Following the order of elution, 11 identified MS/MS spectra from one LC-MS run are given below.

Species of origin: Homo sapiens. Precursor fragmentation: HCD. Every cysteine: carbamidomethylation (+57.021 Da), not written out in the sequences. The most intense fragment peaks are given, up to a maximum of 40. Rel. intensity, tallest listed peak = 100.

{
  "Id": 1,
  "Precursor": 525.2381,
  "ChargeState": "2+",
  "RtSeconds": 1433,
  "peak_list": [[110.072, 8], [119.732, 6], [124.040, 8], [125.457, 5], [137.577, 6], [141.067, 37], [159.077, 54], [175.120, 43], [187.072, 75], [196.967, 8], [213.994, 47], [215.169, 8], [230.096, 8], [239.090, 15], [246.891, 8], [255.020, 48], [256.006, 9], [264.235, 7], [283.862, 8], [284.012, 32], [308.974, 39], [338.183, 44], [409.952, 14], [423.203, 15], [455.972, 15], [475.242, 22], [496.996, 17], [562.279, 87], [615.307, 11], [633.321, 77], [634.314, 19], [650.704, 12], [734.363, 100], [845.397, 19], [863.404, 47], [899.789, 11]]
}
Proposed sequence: GEETASHYR (very high, 99%)
Measured neutral mass: 1048.462 Da
Peaks accounted for: y1+ (175.12); y2+ (338.18); y3+ (475.24); y4+ (562.28); y5+ (633.32); y6+ (734.36); y7+ (863.40); b2+ (187.07); y5-H2O+ (615.31); y7-H2O+ (845.40); y7-H2O++ (423.20); a2+ (159.08); imm(H) (110.07)

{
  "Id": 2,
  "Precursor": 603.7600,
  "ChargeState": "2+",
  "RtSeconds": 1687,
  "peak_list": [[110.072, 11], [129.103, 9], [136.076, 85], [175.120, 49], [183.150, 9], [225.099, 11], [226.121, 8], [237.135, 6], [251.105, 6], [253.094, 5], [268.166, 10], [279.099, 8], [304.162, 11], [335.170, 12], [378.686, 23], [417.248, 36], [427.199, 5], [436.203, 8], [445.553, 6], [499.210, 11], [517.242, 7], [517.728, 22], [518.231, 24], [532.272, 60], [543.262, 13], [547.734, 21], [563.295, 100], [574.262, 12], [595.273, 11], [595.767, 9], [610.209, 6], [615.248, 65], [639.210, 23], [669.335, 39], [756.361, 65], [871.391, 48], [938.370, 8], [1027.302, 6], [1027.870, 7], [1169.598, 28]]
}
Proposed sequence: GDYDSHDIER (very high, 99%)
Measured neutral mass: 1205.505 Da
Peaks accounted for: y1+ (175.12); y2+ (304.16); y3+ (417.25); y4+ (532.27); y5+ (669.34); y5++ (335.17); y6+ (756.36); y6++ (378.69); y7+ (871.39); y7++ (436.20); y8++ (517.73); y7-H2O++ (427.20); internal SH (225.10); internal DY-CO (251.11); internal HD (253.09); internal DY (279.10); imm(H) (110.07); imm(Y) (136.08); y8++ isotope (518.23)

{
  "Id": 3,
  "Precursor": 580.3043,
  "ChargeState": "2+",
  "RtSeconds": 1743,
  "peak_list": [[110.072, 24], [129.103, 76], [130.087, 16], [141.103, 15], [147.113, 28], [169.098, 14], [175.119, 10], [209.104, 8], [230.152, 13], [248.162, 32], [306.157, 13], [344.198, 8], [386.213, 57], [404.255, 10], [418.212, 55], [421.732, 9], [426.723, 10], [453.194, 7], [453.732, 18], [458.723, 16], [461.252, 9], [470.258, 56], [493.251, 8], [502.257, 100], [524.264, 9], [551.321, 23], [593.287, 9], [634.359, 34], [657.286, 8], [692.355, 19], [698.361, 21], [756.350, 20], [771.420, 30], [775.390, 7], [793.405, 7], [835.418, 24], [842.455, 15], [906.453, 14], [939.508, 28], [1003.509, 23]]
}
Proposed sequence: GVPAHM[+15.9949]FGVTK (very high, 99%)
Measured neutral mass: 1158.594 Da
Peaks accounted for: y1+ (147.11); y2+ (248.16); y4+ (404.26); y5+ (551.32); y6+ (698.36); y7+ (835.42); y7++ (418.21); y8+ (906.45); y8++ (453.73); y9+ (1003.51); y9++ (502.26); b7+ (756.35); y1-NH3+ (130.09); y2-H2O+ (230.15); y6-CH4SO+ (634.36); y7-CH4SO+ (771.42); y7-CH4SO++ (386.21); y8-CH4SO+ (842.46); y8-CH4SO++ (421.73); y9-CH4SO+ (939.51); y9-CH4SO++ (470.26); y9-H2O++ (493.25); b7-CH4SO+ (692.36); a2+ (129.10); internal PA-CO (141.10); internal PA (169.10); internal AH (209.10); internal PAH (306.16); internal PAHM[+15.9949] (453.19); internal PAHM[+15.9949]FG (657.29); imm(H) (110.07)

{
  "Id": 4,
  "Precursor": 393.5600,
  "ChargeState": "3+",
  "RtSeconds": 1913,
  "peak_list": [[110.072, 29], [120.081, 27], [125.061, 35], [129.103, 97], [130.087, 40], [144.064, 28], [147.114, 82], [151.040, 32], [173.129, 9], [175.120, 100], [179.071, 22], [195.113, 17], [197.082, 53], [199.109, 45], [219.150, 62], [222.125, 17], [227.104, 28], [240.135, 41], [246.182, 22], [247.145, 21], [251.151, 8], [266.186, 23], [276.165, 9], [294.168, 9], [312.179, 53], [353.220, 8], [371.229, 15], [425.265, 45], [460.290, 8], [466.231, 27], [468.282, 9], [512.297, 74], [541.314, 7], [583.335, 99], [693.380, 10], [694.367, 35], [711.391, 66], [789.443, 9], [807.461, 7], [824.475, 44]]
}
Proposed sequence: PEKIQASLHR (very high, 99%)
Measured neutral mass: 1177.658 Da
Peaks accounted for: y1+ (175.12); y2+ (312.18); y3+ (425.27); y4+ (512.30); y5+ (583.34); y6+ (711.39); y7+ (824.48); y9++ (541.31); b2+ (227.10); b4+ (468.28); y2-H2O+ (294.17); y6-H2O+ (693.38); y6-NH3+ (694.37); y7-NH3+ (807.46); a2+ (199.11); internal LH (251.15); internal EKI-H2O (353.22); internal EKI (371.23); imm(H) (110.07)

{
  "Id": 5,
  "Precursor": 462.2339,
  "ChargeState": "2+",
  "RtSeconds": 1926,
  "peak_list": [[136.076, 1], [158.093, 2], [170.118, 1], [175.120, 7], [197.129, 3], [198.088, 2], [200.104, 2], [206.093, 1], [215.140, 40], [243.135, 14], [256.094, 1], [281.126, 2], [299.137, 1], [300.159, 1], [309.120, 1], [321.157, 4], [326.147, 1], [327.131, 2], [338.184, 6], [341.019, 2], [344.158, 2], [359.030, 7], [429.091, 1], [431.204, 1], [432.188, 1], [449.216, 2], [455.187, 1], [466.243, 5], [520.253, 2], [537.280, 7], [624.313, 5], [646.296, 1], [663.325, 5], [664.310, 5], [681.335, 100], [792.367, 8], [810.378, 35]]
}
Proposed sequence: IEGSAQYR (very high, 99%)
Measured neutral mass: 922.453 Da
Peaks accounted for: y1+ (175.12); y2+ (338.18); y3+ (466.24); y4+ (537.28); y5+ (624.31); y6+ (681.34); y7+ (810.38); b2+ (243.14); b3+ (300.16); y1-NH3+ (158.09); y2-NH3+ (321.16); y3-NH3+ (449.22); y4-NH3+ (520.25); y6-H2O+ (663.33); y6-NH3+ (664.31); y7-H2O+ (792.37); a2+ (215.14); internal AQ (200.10); internal GSAQ (344.16); imm(Y) (136.08)

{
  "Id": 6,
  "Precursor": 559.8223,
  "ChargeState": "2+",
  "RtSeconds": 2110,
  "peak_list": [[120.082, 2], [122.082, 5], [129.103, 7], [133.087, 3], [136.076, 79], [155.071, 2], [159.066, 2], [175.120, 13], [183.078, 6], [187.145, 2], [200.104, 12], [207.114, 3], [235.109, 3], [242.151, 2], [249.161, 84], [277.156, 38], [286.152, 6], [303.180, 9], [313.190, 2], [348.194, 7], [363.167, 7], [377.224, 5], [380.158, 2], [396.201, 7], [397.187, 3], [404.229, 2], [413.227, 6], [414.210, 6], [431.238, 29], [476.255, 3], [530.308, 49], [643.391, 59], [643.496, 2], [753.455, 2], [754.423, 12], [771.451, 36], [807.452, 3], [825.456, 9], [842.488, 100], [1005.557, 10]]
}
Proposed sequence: LYAQLVQQR (very high, 99%)
Measured neutral mass: 1117.630 Da
Peaks accounted for: y1+ (175.12); y2+ (303.18); y3+ (431.24); y4+ (530.31); y5+ (643.39); y6+ (771.45); y7+ (842.49); y8+ (1005.56); b2+ (277.16); b3+ (348.19); b4+ (476.26); y2-NH3+ (286.15); y3-H2O+ (413.23); y3-NH3+ (414.21); y6-NH3+ (754.42); y7-NH3+ (825.46); a2+ (249.16); internal AQ (200.10); internal YA-CO (207.11); internal YA (235.11); internal QL (242.15); internal AQL (313.19); internal YAQ (363.17); imm(Y) (136.08)

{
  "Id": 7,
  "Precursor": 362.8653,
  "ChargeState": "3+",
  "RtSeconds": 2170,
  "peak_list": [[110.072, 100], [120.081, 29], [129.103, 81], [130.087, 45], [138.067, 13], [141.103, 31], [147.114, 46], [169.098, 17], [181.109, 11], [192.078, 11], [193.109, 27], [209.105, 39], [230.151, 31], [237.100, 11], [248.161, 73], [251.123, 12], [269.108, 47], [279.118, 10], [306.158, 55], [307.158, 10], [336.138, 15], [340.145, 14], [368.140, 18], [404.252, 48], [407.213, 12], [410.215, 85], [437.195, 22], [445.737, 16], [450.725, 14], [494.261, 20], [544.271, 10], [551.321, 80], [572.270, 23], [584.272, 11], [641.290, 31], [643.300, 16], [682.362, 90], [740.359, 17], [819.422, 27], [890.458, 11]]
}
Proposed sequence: VPAHMFGVTK (very high, 99%)
Measured neutral mass: 1085.574 Da
Peaks accounted for: y1+ (147.11); y2+ (248.16); y4+ (404.25); y5+ (551.32); y6+ (682.36); y7+ (819.42); y7++ (410.22); y8+ (890.46); y8++ (445.74); y9++ (494.26); b7+ (740.36); y1-H2O+ (129.10); y1-NH3+ (130.09); y2-H2O+ (230.15); internal PA-CO (141.10); internal PA (169.10); internal AH-CO (181.11); internal AH (209.11); internal MF-CO (251.12); internal HM (269.11); internal MF (279.12); internal PAH (306.16); internal MFG (336.14); internal AHM (340.15); internal PAHM (437.20); internal PAHMFG (641.29); imm(H) (110.07); imm(F) (120.08)

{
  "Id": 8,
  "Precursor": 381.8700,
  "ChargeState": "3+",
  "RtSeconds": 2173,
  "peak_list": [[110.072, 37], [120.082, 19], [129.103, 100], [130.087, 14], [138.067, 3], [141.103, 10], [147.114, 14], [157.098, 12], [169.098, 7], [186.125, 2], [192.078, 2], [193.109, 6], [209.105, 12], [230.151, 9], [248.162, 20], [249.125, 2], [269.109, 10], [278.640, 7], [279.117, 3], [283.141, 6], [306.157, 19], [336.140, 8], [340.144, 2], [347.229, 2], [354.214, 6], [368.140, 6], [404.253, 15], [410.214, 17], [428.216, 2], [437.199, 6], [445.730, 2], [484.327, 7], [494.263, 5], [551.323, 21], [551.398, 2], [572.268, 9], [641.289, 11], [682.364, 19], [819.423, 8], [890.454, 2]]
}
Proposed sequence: GVPAHMFGVTK (high, 90%)
Measured neutral mass: 1142.588 Da
Peaks accounted for: y1+ (147.11); y2+ (248.16); y3+ (347.23); y4+ (404.25); y5+ (551.32); y6+ (682.36); y7+ (819.42); y7++ (410.21); y8+ (890.45); y8++ (445.73); y9++ (494.26); b2+ (157.10); y1-NH3+ (130.09); y2-H2O+ (230.15); a2+ (129.10); internal PA-CO (141.10); internal PA (169.10); internal AH (209.11); internal HM (269.11); internal MF (279.12); internal PAH (306.16); internal MFG (336.14); internal AHM (340.14); internal PAHM (437.20); internal PAHMFG (641.29); imm(H) (110.07); imm(F) (120.08)

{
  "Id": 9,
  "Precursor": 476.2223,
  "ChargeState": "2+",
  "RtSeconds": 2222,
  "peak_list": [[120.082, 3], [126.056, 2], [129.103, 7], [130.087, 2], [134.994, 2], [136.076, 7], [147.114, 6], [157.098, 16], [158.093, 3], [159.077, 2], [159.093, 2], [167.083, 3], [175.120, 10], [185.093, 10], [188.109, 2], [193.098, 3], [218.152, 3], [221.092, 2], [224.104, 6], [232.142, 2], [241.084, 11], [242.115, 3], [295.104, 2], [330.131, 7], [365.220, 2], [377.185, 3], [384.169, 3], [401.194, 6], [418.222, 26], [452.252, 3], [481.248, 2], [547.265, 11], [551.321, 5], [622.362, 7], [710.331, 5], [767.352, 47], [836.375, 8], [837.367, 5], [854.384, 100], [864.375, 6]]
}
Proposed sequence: PSGYEWGR (very high, 99%)
Measured neutral mass: 950.430 Da
Peaks accounted for: y1+ (175.12); y2+ (232.14); y3+ (418.22); y4+ (547.27); y5+ (710.33); y6+ (767.35); y7+ (854.38); b2+ (185.09); b3+ (242.12); y1-NH3+ (158.09); y3-NH3+ (401.19); y7-H2O+ (836.38); b2-H2O+ (167.08); b3-H2O+ (224.10); a2+ (157.10); internal GY-CO (193.10); internal GY (221.09); imm(Y) (136.08); imm(W) (159.09)

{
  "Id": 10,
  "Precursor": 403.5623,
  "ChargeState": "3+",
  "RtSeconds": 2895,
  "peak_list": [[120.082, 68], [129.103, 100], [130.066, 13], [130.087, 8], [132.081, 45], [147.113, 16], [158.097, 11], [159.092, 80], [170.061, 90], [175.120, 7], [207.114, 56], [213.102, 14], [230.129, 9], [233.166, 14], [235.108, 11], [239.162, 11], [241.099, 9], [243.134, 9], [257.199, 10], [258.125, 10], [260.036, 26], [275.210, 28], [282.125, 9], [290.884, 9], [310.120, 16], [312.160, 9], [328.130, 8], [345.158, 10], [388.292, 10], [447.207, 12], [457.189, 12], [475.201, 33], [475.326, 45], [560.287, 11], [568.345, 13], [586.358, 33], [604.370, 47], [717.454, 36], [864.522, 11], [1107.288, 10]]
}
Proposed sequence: WASFLESLKK (very high, 99%)
Measured neutral mass: 1207.665 Da
Peaks accounted for: y1+ (147.11); y2+ (275.21); y3+ (388.29); y4+ (475.33); y5+ (604.37); y6+ (717.45); y7+ (864.52); b2+ (258.13); b3+ (345.16); y1-H2O+ (129.10); y1-NH3+ (130.09); y2-H2O+ (257.20); y5-H2O+ (586.36); a2+ (230.13); internal SF-CO (207.11); internal SF (235.11); internal LE (243.13); imm(F) (120.08); imm(W) (159.09)

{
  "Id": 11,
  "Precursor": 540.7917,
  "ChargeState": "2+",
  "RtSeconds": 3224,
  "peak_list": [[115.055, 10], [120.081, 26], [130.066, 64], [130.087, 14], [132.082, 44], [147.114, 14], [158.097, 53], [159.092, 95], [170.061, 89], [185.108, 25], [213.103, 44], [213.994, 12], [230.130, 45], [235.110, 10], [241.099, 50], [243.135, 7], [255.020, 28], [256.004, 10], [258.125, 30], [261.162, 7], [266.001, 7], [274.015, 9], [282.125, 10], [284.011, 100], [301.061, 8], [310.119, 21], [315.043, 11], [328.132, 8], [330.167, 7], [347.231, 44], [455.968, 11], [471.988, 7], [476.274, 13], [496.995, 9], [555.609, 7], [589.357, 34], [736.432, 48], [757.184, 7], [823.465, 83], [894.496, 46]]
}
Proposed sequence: WASFLESLK (very high, 99%)
Measured neutral mass: 1079.569 Da
Peaks accounted for: y1+ (147.11); y3+ (347.23); y4+ (476.27); y5+ (589.36); y6+ (736.43); y7+ (823.47); y8+ (894.50); b2+ (258.13); y1-NH3+ (130.09); a2+ (230.13); internal SF (235.11); internal LE (243.14); internal FL (261.16); internal LES (330.17); imm(F) (120.08); imm(W) (159.09)